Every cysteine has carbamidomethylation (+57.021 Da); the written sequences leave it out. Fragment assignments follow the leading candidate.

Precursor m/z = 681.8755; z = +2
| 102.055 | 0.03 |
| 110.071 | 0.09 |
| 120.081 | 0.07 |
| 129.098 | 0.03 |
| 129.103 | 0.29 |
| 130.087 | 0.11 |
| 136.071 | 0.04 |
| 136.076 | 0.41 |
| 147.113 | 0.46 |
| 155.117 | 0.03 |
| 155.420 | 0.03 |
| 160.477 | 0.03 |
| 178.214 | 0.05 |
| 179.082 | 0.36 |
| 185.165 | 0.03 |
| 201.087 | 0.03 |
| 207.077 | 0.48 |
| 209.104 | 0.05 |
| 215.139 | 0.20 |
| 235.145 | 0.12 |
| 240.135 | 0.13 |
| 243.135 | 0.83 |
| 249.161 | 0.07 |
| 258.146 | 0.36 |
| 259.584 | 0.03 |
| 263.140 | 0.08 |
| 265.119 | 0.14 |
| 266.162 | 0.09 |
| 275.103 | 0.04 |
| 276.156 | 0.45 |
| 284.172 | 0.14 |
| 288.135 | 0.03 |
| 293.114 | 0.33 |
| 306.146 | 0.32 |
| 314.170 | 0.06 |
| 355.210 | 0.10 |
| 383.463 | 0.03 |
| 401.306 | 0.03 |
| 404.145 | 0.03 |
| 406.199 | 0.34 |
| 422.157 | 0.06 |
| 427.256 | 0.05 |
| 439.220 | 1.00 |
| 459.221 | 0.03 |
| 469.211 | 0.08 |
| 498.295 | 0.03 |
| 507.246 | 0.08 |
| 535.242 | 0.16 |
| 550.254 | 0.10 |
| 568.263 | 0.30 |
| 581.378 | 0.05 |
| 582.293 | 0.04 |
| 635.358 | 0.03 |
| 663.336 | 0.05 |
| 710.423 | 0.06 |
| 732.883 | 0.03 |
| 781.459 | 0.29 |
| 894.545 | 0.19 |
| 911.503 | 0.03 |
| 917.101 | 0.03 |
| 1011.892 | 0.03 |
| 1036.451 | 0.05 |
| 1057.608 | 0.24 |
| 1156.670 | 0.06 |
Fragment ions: -
Assignment: unassigned
Neutral mass: 1361.736 Da

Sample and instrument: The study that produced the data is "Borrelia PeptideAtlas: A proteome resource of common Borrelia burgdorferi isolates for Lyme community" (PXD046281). Derived from Borreliella burgdorferi. Conditions of this sample: run type: fraction series; strain: B31-5A4; extract: total proteome, high pH reversed-phase fractionation; fraction: fraction 13.